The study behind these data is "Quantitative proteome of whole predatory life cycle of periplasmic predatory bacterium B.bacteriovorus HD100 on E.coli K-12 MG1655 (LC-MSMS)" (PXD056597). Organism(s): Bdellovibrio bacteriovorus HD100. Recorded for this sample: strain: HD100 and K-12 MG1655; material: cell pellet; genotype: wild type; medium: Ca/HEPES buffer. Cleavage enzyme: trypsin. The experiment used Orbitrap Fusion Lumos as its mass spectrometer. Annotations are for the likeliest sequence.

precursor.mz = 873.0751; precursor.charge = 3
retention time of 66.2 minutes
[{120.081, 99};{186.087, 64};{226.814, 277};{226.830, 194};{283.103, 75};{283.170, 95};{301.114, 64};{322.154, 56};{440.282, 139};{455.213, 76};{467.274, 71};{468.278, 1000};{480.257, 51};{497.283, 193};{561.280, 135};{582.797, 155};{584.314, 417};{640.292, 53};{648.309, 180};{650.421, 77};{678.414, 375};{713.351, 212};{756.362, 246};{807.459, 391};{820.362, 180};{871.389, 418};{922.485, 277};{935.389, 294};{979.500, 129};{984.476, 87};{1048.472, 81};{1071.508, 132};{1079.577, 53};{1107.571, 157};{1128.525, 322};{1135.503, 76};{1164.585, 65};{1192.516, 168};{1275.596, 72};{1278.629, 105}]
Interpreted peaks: F immonium at 120.08 | internal-GQ at 186.09 | internal-DGQ at 301.11 | y2 at 322.15 | a1 at 440.28 | internal-PLED at 455.21 | b1 at 468.28 | y5-CH4SO at 497.28 | y5 at 561.28 | y6-CH4SO at 584.31 | internal-PLEDGQ at 640.29 | y6 at 648.31 | a3 at 650.42 | b3 at 678.41 | y8-CH4SO at 756.36 | b4 at 807.46 | y8 at 820.36 | y9-CH4SO at 871.39 | b5 at 922.49 | y9 at 935.39 | b6 at 979.50 | y10-CH4SO at 984.48 | y10 at 1048.47 | y11-CH4SO at 1071.51 | b7 at 1107.57 | y12-CH4SO at 1128.53 | y11 at 1135.50 | b8 at 1164.59 | y12 at 1192.52 | y13-CH4SO at 1275.60 | b9 at 1278.63
Proposed peptide: [+304.2071]-YPLEDGQGNFGSIDGDSPAAM[+15.9949]R, probability 0.99
Monoisotopic mass: 2616.2087 Da
Error: -2.0 ppm
Bonds covered: 16 of 21
Protein match: DNA gyrase subunit A (gyrA, Q6MRR7)
Residues: 102-123
Order not shown by the fragments: P2-L3, G15-D16, P18-A20, M21-R22